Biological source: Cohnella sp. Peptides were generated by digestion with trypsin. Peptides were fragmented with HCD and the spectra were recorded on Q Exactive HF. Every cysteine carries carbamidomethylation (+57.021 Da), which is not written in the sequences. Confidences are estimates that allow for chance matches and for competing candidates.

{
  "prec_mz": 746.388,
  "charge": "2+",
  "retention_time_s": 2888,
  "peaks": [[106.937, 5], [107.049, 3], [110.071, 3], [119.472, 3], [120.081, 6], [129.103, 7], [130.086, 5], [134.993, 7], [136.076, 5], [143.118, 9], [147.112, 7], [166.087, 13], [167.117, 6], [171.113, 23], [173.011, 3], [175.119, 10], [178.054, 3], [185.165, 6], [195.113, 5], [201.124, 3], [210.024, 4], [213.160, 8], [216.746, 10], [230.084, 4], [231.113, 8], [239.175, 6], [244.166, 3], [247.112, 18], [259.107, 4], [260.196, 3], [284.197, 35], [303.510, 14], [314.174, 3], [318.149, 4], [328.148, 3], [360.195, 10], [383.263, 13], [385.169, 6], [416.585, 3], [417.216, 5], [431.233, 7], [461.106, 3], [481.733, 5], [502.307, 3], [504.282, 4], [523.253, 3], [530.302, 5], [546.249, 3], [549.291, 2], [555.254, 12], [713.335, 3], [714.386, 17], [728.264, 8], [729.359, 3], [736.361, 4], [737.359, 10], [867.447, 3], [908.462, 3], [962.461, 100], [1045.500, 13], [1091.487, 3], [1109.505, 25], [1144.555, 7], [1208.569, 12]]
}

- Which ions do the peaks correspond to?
  a2 143.118
b2 171.113
y1 175.119
int VI-CO 185.165
int SL 201.124
int VI 213.160
int VM(ox) 247.112
b3 284.197
int PET 328.148
int IVM(ox) 360.195
b4 383.263
y8++ 481.733
a5 502.307
y4 504.282
y9-CH4SO++ 523.253
b5 530.302
y9-H2O++ 546.249
y9++ 555.254
precursor-CH4SO++ 714.386
y6 736.361
y8 962.461
y9-CH4SO 1045.500
y9-H2O 1091.487
y9 1109.505
y10 1208.569

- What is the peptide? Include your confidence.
  #1 AVIVM(ox)PETMSLER [90%]

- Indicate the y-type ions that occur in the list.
  y1, y4, y6, y8, y9 and y10.

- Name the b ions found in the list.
  b2, b3, b4 and b5.